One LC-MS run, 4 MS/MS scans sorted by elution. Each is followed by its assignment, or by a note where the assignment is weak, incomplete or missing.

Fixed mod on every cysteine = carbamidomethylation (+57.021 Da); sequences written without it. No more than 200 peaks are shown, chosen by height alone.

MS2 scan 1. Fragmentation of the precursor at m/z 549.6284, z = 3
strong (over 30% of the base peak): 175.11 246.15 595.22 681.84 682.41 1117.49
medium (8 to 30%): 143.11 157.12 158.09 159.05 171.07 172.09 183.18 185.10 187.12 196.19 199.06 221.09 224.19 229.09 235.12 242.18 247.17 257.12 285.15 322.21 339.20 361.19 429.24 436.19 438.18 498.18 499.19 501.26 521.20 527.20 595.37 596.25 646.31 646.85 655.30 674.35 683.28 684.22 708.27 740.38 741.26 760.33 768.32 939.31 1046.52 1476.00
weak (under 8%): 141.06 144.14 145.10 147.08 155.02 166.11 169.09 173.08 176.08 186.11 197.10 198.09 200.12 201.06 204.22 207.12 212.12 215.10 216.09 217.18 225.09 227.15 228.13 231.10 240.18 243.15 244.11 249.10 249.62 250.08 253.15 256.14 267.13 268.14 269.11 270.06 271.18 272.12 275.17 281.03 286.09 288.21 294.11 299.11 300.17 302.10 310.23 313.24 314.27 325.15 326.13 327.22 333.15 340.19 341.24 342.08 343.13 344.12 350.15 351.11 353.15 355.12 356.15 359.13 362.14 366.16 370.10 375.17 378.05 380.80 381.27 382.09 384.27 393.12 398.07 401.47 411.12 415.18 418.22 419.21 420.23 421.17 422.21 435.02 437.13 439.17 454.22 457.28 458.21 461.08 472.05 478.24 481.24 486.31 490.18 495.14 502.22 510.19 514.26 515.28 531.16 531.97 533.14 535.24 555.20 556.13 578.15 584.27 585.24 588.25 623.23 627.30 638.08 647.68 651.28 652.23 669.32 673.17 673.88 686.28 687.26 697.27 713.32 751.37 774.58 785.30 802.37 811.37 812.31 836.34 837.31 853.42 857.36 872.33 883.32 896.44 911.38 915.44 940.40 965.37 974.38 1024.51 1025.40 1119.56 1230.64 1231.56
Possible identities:
  [Carbamyl]-GAIAGLREQIPHDAR, probability 85%
Mods: carbamylation on the N-terminus; Monoisotopic mass: 1645.8649 Da; Precursor mass error: -0.9 ppm; Protein: NADPH-dependent aldehyde reductase YqhD (yqhD, Q46856); Protein's organism: Escherichia coli; Measured neutral mass: 1645.863 Da
Peak annotations:
  246.15 y2+
  595.22 y5+
  681.84 y12++
  682.41 b7+
  175.11 y1+
  257.12 a3+
  172.09 b2+
  285.15 b3+
  646.31 y11++
  157.12 y1-H2O+
  683.28 b7+ iso1
  361.19 y3+
  498.18 y4+
  527.20 b10++
  143.11 b3++
  708.27 y6+
  229.09 y2-NH3+
  836.34 y7+
  811.37 b8+

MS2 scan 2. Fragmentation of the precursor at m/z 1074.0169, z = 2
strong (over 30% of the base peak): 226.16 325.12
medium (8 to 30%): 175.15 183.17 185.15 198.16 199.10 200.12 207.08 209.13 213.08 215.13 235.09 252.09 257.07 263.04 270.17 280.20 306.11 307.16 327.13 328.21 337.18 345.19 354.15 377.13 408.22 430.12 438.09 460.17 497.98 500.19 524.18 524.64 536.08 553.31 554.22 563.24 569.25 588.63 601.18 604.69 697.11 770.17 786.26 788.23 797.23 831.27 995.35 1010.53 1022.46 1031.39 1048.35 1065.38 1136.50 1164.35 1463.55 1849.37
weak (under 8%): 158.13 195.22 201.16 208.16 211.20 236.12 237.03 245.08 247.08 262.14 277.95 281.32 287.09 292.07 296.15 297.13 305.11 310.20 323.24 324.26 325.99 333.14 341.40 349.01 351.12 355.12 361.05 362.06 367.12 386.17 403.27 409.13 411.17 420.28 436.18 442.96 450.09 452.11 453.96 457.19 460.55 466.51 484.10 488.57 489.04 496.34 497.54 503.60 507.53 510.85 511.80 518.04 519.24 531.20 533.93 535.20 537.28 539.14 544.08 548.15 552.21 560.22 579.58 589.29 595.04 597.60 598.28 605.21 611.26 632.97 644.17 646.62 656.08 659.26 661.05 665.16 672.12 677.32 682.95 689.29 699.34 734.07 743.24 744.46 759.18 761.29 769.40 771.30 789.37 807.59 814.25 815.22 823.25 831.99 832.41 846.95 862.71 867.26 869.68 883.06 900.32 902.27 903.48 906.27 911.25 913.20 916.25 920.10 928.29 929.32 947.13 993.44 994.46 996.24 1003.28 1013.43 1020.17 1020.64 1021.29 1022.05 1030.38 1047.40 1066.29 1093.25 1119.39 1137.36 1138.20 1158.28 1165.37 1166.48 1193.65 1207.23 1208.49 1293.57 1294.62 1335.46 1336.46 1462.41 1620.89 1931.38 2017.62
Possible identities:
  [Carbamyl]-VYAGNEHNHAAQQPQVLDI, probability 40%
Measured neutral mass: 2146.019 Da
Peak annotations:
  306.11 b2+
  786.26 a7+
  1136.50 b10+
  377.13 b3+
  797.23 b7-NH3+
  1048.35 b9-NH3+
  1463.55 b13+
  548.15 b5+
  1047.40 b9-H2O+
  677.32 b6+
  814.25 b7+
  1137.36 b10+ iso1
  900.32 a8+
  247.08 y2+
  928.29 b8+
  531.20 b5-NH3+
  1335.46 b12+
  911.25 b8-NH3+
  1119.39 b10-NH3+
  659.26 b6-H2O+

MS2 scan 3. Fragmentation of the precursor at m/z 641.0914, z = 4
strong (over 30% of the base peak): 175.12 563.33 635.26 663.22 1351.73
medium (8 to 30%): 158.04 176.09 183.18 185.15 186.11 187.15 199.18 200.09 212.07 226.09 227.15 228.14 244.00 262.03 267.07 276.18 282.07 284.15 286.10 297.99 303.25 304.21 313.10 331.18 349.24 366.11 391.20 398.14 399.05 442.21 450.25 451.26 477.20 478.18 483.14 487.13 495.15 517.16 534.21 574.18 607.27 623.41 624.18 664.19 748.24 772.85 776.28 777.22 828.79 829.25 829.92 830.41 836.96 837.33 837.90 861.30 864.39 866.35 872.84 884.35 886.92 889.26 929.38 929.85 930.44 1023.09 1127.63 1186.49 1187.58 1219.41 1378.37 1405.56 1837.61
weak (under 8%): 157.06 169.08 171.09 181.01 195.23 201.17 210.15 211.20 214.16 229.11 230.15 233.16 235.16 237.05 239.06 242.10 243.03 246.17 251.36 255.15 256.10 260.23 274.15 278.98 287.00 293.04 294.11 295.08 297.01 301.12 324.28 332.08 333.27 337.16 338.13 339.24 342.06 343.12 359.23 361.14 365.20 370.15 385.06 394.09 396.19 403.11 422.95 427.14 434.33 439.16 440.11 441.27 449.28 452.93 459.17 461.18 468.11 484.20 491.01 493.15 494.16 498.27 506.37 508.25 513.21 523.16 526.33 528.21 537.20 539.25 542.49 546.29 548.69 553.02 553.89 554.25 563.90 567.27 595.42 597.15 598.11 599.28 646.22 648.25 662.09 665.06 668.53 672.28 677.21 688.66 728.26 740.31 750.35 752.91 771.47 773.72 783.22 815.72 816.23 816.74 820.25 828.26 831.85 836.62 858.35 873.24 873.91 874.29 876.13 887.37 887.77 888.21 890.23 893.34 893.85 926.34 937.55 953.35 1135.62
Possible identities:
  [Formyl]-RYEGEIIQSDRPGENILLFKR, probability 85%
Mods: formylation on the N-terminus; Monoisotopic mass: 2560.3398 Da; Precursor mass error: -1.3 ppm; Protein: Lactaldehyde dehydrogenase (aldA, P25553); Protein's organism: Escherichia coli; Measured neutral mass: 2560.336 Da
Peak annotations:
  663.22 b5+
  175.12 y1+
  563.33 y4+
  635.26 a5+
  664.19 b5+ iso1
  450.25 y3+
  837.33 y14++
  776.28 b6+
  886.92 b15++
  185.15 b1+
  303.25 y2+
  517.16 b4-NH3+
  534.21 b4+
  777.22 b6+ iso1
  158.04 y1-NH3+
  451.26 y3+ iso1
  477.20 b3+
  331.18 b2-NH3+
  1219.41 b10+
  772.85 y13++
  546.29 y4-NH3+
  449.28 a3+
  646.22 b5-NH3+
  771.47 y6-H2O+

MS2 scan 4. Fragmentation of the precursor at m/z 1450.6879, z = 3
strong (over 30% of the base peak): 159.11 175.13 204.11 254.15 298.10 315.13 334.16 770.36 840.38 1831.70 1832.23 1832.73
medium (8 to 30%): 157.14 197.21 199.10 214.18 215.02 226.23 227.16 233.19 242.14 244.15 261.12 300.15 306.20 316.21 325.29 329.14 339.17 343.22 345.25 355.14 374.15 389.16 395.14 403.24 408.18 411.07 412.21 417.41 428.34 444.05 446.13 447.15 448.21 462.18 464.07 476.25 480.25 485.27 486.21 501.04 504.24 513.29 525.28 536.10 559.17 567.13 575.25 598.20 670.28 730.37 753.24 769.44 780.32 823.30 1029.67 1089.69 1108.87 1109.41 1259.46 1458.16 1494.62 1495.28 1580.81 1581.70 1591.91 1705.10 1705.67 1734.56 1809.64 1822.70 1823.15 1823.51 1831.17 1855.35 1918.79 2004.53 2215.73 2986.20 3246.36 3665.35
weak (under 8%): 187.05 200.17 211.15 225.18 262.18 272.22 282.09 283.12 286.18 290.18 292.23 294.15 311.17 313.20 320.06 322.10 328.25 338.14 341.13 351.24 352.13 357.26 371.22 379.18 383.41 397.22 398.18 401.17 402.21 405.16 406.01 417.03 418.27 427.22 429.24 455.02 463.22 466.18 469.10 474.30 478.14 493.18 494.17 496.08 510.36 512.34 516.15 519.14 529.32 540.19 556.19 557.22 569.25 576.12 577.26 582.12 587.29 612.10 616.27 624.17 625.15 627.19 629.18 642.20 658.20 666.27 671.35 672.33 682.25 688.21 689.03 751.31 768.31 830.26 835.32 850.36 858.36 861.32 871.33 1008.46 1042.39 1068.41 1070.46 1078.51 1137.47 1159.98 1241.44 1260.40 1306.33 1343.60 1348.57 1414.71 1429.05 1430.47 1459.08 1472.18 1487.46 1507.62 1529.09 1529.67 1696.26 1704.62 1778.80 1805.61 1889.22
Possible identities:
  LFWQLPGVYSTAAGYTGGYTPNPTYREVCSGDTGHAEAVR at M+1, probability 80%
  LFWQLPGVYSTAAGYTGGYTPN[Deamidated]PTYREVCSGDTGHAEAVR, probability 5%
Protein: Peptide methionine sulfoxide reductase MsrA (msrA, P0A744); Protein's organism: Escherichia coli; Measured neutral mass: 4349.042 Da (M+1 peak)
Peak annotations for the leading candidate:
  840.38 y8+
  159.11 imm. W
  1831.70 y35++
  175.13 y1+
  233.19 a2+
  261.12 b2+
  575.25 b4+
  447.15 b3+
  345.25 y3+
  823.30 y8-NH3+
  1705.10 y32++
  1259.46 y12+
  1108.87 y20++
  157.14 y1-H2O+
  2986.20 y28+
  670.28 b5-H2O+
  448.21 b3+ iso1
  1458.16 y27++
  688.21 b5+
  474.30 y4+
  682.25 y6+
  557.22 b4-H2O+
  768.31 b6-NH3+
  1529.67 y29++
  1260.40 y12+ iso1
  1348.57 y25++
  1241.44 y12-H2O+
  328.25 y3-NH3+
  478.14 y9++
  576.12 b4+ iso1

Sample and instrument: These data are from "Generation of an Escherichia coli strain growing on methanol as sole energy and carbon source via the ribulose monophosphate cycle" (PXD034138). Species sampled: Escherichia coli. Sample conditions: material: cells. Proteolytic enzyme: trypsin. The spectra were recorded on Orbitrap Fusion Lumos. Fragments were measured at unit resolution, so match them within 0.5 m/z.